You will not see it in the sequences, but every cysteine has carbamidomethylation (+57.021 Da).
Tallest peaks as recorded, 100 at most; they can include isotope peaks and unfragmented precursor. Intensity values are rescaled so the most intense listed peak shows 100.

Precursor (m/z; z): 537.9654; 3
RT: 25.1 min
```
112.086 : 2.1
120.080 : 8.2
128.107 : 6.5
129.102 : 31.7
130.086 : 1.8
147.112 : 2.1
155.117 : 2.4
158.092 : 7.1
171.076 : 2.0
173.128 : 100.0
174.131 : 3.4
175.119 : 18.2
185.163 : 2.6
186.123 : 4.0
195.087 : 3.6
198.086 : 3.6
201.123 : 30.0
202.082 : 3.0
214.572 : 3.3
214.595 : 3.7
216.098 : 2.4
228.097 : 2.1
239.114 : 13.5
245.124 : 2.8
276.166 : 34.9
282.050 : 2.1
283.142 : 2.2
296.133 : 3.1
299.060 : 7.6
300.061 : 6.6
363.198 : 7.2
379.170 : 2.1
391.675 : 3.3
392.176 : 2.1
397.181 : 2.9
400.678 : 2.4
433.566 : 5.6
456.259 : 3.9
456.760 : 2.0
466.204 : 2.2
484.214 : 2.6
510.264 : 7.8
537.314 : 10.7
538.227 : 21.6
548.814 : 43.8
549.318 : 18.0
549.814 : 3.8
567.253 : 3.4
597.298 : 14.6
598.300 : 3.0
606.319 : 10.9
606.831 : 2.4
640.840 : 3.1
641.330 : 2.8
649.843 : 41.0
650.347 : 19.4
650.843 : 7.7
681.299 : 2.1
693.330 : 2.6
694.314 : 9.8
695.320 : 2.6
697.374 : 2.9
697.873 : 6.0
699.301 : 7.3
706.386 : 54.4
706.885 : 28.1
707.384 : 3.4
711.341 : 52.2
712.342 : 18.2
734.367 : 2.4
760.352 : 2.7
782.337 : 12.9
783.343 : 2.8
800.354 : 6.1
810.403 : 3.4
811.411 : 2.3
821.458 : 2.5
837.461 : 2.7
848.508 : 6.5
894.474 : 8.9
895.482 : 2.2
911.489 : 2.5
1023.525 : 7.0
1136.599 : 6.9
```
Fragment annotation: y1 = 175.119 | y2 = 276.166 | y8(2+) = 456.259 | y10(2+) = 548.814 | y12(2+) = 649.843 | y12(3+) = 433.566 | y13(2+) = 706.386 | b2 = 201.123 | y1-NH3 = 158.092 | y8-NH3 = 894.474 | y12-H2O(2+) = 640.840 | y12-NH3(2+) = 641.330 | y13-H2O(2+) = 697.374 | y13-NH3(2+) = 697.873 | a2 = 173.128 | int(GK) = 186.123 | immonium R-NH3 = 112.086 | a2 isotope = 174.131 | y8(2+) isotope = 456.760 | y10(2+) isotope = 549.318 | y12(2+) isotope = 650.347 | y12(2+) 2nd isotope = 650.843 | y13(2+) isotope = 706.885 | y13(2+) 2nd isotope = 707.384 | y8-NH3 isotope = 895.482
Candidates, best first: {"TVISDGKGPPRVETR": "very high"}
Mods: none | Chemical formula: C68H118N22O23 | Error: +0.2 ppm | Explained intensity: 55% | Backbone bonds with an ion: 6 of 14 | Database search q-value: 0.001 | Organism: Dreissena polymorpha | Precursor neutral mass: 1610.874 Da
Another precursor seems to contribute: THGTSTNTVNSFTSR, 3+, precursor 537.26. Ions: b2 = 239.114 | b3 = 296.133 | y3 = 363.198 | b4 = 397.181 | b5 = 484.214 | y4 = 510.264 | y5 = 597.298 | b7 = 699.301 | y6 = 711.341 | b8 = 800.354

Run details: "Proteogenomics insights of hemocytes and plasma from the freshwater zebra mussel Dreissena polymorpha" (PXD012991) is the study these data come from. Source species: Dreissena polymorpha. enzyme=trypsin. Mass spectrometer: Q Exactive.